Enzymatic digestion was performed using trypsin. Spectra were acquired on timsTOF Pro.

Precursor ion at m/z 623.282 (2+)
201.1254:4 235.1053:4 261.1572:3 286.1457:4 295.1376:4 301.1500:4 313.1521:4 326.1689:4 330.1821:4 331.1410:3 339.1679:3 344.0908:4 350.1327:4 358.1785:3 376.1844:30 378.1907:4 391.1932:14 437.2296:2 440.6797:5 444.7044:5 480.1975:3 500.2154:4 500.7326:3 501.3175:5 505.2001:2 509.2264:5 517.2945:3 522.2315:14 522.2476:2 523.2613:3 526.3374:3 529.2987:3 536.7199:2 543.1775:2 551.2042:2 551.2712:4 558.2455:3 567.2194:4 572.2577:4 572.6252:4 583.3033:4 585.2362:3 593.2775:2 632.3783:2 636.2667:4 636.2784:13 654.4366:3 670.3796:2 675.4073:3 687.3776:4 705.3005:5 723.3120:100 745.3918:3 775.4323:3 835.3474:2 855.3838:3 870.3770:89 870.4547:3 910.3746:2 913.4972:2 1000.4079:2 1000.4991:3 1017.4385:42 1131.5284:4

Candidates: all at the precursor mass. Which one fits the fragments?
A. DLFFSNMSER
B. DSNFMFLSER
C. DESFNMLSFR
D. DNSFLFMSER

Answer: A, DLFFSNMSER. Matches (b and y ions) = 10 for A, 3 for B, 0 for C and 3 for D.

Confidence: 99%
Fragment annotation: {"391.1932": "y3", "522.2315": "y4", "636.2784": "y5", "723.3120": "y6", "870.3770": "y7", "1017.4385": "y8", "509.2264": "y8^2+", "376.1844": "b3", "523.2613": "b4", "855.3838": "b7", "286.1457": "y2-H2O", "505.2001": "y4-NH3", "705.3005": "y6-H2O", "1000.4079": "y8-NH3", "500.2154": "y8-H2O^2+", "358.1785": "b3-H2O", "201.1254": "a2", "235.1053": "internal FS", "261.1572": "internal LF"}